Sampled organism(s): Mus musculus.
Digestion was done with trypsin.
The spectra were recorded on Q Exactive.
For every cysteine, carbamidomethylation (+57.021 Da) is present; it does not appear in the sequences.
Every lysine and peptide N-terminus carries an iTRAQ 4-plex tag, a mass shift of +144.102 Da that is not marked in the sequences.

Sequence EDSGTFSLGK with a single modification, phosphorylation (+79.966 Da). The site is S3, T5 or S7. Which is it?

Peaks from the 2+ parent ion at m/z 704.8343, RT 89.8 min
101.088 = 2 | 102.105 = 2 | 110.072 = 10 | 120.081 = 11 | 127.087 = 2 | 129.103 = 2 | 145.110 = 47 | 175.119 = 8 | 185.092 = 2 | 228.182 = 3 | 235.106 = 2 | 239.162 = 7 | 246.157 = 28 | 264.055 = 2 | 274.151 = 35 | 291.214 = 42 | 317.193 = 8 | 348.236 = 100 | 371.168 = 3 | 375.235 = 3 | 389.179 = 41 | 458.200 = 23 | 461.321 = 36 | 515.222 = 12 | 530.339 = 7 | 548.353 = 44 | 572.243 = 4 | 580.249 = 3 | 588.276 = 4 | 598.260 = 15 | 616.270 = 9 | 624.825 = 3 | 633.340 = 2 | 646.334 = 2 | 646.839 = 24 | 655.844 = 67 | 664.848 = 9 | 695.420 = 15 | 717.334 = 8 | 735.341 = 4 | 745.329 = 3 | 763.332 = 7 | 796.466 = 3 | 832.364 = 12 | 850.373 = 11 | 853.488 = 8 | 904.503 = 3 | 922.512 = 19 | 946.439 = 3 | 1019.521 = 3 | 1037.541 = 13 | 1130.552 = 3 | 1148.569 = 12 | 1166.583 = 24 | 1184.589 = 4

y6 at 796.466 and y7 at 853.488 can be matched with the modification on S3, but not with it on T5. Looking at y4 at 548.353, y5 at 695.420 and y7 at 853.488, the match is with S3, not with S7. S3 is the modified position, so the peptide reads EDS[+79.9663]GTFSLGK.

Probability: 0.99
Annotation:
ion	m/z
Imm-F	120.081
cleaved tag	145.110
FS internal	235.106
a1	246.157
b1	274.151
y1	291.214
y2	348.236
b2-H2O	371.168
b2	389.179
b3-H3PO4	458.200
y3	461.321
b4-H3PO4	515.222
y4-H2O	530.339
y4	548.353
b5-H3PO4	616.270
parent-H3PO4++	655.844
y5	695.420
b6-H3PO4	763.332
y6	796.466
b7-H3PO4	850.373
y7	853.488
y8-H3PO4	922.512
y9-H3PO4	1037.541